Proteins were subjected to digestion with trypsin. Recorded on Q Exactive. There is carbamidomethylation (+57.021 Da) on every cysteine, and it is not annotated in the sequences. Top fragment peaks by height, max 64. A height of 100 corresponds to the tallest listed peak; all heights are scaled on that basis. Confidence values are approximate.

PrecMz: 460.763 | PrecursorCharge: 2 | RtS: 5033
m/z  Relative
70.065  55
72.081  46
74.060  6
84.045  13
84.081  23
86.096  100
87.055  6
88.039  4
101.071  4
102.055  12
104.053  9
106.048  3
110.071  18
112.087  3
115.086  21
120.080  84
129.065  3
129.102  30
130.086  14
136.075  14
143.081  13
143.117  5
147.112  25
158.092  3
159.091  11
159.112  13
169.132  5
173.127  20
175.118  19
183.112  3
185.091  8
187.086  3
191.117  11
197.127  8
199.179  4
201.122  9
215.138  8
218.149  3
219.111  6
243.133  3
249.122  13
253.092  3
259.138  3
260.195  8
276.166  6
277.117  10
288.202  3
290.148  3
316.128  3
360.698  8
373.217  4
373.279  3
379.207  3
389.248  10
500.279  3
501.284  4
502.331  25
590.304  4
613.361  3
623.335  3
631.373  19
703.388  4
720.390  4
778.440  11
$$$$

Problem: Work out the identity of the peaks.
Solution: 74.060 -> T immonium, 84.045 -> E-H2O immonium, 86.096 -> L/I immonium, 102.055 -> E immonium, 112.087 -> R-NH3 immonium, 115.086 -> a2, 120.080 -> F immonium, 143.081 -> b2, 158.092 -> y1-NH3, 175.118 -> y1, 259.138 -> y2-NH3, 276.166 -> y2, 290.148 -> b3, 389.248 -> y3, 502.331 -> y4, 613.361 -> y5-H2O, 631.373 -> y5, 778.440 -> y6

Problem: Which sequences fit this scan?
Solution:
* AAFELLTR (confident)

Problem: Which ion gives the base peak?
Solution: m/z 86.096 corresponds to L/I immonium, i.e. the immonium ion of leucine or isoleucine.

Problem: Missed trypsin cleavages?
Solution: No.

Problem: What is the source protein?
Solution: Si:dkey-34d22.2 (rab42b, A0A671WKE2), residues 165 to 172.

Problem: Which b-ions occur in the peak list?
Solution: b2 and b3.